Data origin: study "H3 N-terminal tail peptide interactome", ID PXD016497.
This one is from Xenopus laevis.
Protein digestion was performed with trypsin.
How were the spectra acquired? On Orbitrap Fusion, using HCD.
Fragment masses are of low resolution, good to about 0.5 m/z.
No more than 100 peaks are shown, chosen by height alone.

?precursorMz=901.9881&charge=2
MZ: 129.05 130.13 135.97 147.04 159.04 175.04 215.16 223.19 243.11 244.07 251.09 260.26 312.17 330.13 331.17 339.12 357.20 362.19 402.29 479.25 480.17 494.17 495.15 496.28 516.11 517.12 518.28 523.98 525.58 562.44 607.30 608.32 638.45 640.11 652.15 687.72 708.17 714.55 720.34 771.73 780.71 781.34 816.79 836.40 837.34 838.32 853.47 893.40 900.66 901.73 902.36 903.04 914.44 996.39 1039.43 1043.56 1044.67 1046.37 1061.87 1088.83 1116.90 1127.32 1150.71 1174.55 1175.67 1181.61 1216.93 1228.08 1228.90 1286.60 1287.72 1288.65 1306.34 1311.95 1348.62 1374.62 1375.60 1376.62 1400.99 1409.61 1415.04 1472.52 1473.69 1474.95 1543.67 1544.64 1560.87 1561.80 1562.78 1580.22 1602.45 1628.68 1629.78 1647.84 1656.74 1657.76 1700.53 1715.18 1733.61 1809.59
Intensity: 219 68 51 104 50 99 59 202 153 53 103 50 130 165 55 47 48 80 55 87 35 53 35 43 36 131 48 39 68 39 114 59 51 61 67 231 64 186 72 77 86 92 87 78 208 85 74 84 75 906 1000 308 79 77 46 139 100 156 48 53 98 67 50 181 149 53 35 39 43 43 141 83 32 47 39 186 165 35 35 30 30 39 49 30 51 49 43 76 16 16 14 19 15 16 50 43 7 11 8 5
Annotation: y1 +K 147.04 | y2 +L 260.26 | y3 +A 331.17 | y5 +GE 517.12 | y8 +QLR 914.44 | y9 +E 1043.56 | y10 +M 1174.55 | y11 +L 1287.72 | y12 +S 1374.62 | y12^2 687.72 | y13 +V 1473.69 | y14 +S 1560.87 | y14^2 781.34 | b2 +LE 243.11 | b3 +S 330.13 | b5 +VS 516.11 | b11 1286.60 | b14 +GEA 1543.67 | b15 +L 1656.74 | y1-18 129.05 | b3-18 312.17 | a2 215.16 | precursor-18^2 893.40 | y5 isotope 518.28 | y9 isotope 1044.67 | y10 isotope 1175.67 | y11 isotope 1288.65 | y12 isotope 1375.60 | b14 isotope 1544.64 | b15 isotope 1657.76
Peptide call: LESVSLMEQLRGEALK (0.99)
Mods: none
Chemical formula: C77H135N21O26S
Mass error: +0.5 ppm
Residues the ladder does not order: L1-E2, Q9-R11, G12-E13